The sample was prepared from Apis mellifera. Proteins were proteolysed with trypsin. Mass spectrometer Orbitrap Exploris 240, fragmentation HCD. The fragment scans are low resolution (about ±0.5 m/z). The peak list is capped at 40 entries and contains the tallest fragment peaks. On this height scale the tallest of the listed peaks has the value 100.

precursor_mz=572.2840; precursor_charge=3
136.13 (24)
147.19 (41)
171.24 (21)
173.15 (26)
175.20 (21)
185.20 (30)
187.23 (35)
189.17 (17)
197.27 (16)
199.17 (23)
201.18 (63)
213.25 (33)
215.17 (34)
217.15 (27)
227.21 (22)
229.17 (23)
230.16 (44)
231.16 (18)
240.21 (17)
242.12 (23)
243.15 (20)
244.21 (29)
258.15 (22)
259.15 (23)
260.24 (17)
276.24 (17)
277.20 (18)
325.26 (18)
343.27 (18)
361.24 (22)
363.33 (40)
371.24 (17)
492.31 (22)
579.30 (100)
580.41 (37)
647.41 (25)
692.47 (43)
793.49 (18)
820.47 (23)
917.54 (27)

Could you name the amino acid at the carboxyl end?
K, lysine.

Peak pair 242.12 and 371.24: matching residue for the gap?
The distance between the peaks is 129.12, which fits the residue mass of glutamate (E), 129.04.

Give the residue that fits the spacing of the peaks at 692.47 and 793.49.
Gap: 101.02 | Match: threonine (T) | Residue mass: 101.05

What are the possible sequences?
KIEFETSSTISESEK (confident)

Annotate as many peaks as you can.
y(5): 579.30
y(6): 692.47
y(1): 147.19
y(3): 363.33
y(5) 13C: 580.41
b(5): 647.41
b(2): 242.12
y(2)-NH3: 259.15
y(2)-H2O: 258.15
y(4): 492.31
y(7): 793.49
a(3): 343.27
b(3): 371.24
y(2): 276.24

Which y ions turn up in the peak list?
y1, y2, y3, y4, y5, y6 and y7.

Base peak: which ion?
m/z 579.30 is labelled y(5), which refers to the last 5 residues (SESEK), charge 1+.

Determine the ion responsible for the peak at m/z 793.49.
The peak at m/z 793.49 is assigned to y(7), which represents the last 7 residues (TISESEK), charge 1+.